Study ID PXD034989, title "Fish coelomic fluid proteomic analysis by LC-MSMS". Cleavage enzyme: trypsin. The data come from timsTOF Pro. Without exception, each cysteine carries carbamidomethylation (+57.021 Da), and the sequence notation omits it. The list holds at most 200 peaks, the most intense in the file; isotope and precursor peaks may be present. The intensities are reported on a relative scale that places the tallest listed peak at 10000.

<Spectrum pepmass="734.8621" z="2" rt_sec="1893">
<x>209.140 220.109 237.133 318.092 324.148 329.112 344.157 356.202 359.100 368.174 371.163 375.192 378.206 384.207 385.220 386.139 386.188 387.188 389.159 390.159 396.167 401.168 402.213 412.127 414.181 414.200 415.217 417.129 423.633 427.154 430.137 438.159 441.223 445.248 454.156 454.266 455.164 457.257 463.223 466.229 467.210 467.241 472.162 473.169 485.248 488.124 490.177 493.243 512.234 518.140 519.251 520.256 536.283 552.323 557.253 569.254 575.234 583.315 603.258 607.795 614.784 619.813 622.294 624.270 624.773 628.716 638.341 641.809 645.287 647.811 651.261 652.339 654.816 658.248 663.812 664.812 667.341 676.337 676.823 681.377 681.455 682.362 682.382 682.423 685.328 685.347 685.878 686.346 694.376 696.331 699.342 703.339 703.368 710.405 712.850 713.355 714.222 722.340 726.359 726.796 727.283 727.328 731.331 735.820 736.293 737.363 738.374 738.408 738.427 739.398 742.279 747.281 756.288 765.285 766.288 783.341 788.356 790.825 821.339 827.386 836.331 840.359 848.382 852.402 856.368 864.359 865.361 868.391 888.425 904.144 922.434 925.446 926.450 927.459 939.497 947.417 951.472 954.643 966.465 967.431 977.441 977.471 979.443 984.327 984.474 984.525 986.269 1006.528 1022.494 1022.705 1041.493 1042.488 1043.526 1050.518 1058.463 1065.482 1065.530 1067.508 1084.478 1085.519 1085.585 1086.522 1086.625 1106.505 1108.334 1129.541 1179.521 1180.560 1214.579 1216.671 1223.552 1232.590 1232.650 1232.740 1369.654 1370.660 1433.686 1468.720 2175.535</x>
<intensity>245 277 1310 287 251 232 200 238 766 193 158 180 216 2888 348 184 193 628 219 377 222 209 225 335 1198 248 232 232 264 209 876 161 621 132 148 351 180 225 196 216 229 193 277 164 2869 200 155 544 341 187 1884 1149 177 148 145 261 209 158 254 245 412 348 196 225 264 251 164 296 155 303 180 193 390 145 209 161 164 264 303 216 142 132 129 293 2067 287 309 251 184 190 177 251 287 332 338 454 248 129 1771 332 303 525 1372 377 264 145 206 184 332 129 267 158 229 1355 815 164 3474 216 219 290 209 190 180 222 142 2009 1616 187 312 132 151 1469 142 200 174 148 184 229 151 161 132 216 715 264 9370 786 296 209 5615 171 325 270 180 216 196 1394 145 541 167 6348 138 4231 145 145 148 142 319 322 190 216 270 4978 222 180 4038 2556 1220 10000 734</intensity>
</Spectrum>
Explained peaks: 519.251 y5, 731.331 y7, 788.356 y8, 984.474 y10, 1085.519 y11, 1232.590 y12, 1369.654 y13, 685.328 y13++, 237.133 b2, 384.207 b3, 485.248 b4, 681.377 b6, 1223.552 b12, 647.811 b13++, 344.157 y3-NH3, 966.465 y10-H2O, 967.431 y10-NH3, 1067.508 y11-H2O, 1214.579 y12-H2O, 607.795 y12-H2O++, 676.337 y13-H2O++, 676.823 y13-NH3++, 467.241 b4-H2O, 209.140 a2, 356.202 a3, 457.257 a4, 726.359 p-NH3++, 1468.720 p, 445.248 internal FTPV, 466.229 internal PVGPD, 520.256 y5 iso1, 682.382 b6 iso1, 1086.522 y11 iso1, 1370.660 y13 iso1
Suggested sequence: VHFTPVGPDGTDAR
Match probability: 0.99
Formula: C64H97N19O21
Matched intensity: 56%
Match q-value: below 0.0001
Protein: Fibronectin (fn1b, A0A8C9ZX75)
Residues: 912-925
Precursor neutral mass: 1467.710 Da
Stretches of unproven order: P5-V6, P8-D9, G10-D12